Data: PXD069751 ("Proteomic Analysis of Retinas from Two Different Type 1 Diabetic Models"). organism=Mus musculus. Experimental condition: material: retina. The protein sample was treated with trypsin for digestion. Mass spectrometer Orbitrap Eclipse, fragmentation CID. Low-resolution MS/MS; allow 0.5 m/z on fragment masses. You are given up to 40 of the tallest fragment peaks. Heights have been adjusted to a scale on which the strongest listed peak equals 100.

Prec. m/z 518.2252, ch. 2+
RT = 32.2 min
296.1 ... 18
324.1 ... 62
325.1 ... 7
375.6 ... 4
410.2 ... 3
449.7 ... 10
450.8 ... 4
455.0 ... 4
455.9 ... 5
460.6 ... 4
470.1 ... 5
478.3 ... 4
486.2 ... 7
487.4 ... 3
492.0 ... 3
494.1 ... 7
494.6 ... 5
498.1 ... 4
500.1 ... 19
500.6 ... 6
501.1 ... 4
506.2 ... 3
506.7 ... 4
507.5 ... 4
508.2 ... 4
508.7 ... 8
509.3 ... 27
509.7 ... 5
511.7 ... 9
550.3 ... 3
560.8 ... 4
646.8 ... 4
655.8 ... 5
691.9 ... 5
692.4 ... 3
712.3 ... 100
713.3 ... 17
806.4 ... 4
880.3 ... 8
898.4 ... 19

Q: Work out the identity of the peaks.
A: 486.2 -> y4, 712.3 -> y6, 898.4 -> y7, 449.7 -> y7(2+), 324.1 -> b2, 550.3 -> b4, 880.3 -> b7, 296.1 -> a2, 509.3 -> prec-H2O(2+), 713.3 -> y6 iso1

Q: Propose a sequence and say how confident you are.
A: HWPEWGSH - 95%